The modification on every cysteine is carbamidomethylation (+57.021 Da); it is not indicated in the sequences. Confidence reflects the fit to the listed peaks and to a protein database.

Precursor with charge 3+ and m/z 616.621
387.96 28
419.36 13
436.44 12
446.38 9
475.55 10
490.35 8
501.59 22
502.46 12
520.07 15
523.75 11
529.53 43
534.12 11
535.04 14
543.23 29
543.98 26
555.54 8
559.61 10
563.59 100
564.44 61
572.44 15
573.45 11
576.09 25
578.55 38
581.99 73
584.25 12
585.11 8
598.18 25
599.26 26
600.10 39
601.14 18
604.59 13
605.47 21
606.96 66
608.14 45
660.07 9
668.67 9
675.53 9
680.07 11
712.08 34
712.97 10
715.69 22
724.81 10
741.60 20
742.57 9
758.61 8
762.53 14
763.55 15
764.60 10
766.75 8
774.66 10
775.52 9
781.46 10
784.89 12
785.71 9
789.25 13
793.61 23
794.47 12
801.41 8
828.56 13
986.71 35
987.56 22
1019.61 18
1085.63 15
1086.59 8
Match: DFYSHIPVDSNHNFR
Conf.: 0.99
Molecular formula: C83H114N24O25
Monoisotopic mass: 1846.8387 Da
Share of listed intensity explained: 18%
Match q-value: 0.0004
From protein: Protein DOP1A (Dop1a, Q8BL99)
Taxon: Mus musculus
Interpreted peaks:
- 529.53: y13 3+
- 543.23: y9 2+
- 578.55: y14 3+
- 600.10: y10 2+
- 668.67: y11 2+
- 712.08: y12 2+
- 793.61: y13 2+
- 1085.63: y9
- 1086.59: y9 13C

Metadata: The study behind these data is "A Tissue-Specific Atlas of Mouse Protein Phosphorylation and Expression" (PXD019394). The sample is from Mus musculus. Recorded for this sample: run type: fraction series; material: brain; extract: whole proteome, in-gel tryptic digest; fraction: 2. The digest was prepared with trypsin. Acquisition details: instrument LTQ Orbitrap, fragmentation CID. The fragment scans are low resolution (about ±0.5 m/z).